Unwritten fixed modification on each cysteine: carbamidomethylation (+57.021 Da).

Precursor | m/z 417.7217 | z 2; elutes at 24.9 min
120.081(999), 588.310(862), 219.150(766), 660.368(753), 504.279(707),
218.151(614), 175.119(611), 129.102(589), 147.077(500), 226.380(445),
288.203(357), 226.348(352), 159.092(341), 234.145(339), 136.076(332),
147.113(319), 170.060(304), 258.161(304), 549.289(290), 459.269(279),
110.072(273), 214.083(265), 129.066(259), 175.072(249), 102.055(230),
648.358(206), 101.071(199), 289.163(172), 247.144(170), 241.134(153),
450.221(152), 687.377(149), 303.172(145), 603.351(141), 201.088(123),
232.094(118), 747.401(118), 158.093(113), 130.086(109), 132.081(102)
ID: SSGVSEIR (confidence 99%)
Modifications: none | Theoretical neutral mass: 833.4243 Da | Precursor error: +5.4 ppm | Explained intensity: 31% | Bond coverage: 6 of 7 | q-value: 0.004 | Protein: Heat shock protein beta-1 (HSPB1, P04792) | Protein positions: 82-89 | Taxon: Homo sapiens | Peptide ends: one end was not made by the enzyme
Explained peaks: y1 175.119; y2 288.203; y4 504.279; y5 603.351; y6 660.368; y7 747.401; b2 175.072; b3 232.094; y1-NH3 158.093; b3-H2O 214.083; a2 147.077; immonium E 102.055

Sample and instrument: The sample was sourced from Homo sapiens. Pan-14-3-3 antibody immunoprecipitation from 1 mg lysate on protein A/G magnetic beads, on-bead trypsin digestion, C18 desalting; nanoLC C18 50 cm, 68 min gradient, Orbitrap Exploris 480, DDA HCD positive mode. Sample conditions: strain: MCF7; material: cells; extract: pan-14-3-3 immunoprecipitation. The peptides result from digestion with trypsin. These are HCD spectra acquired on Orbitrap Exploris 480.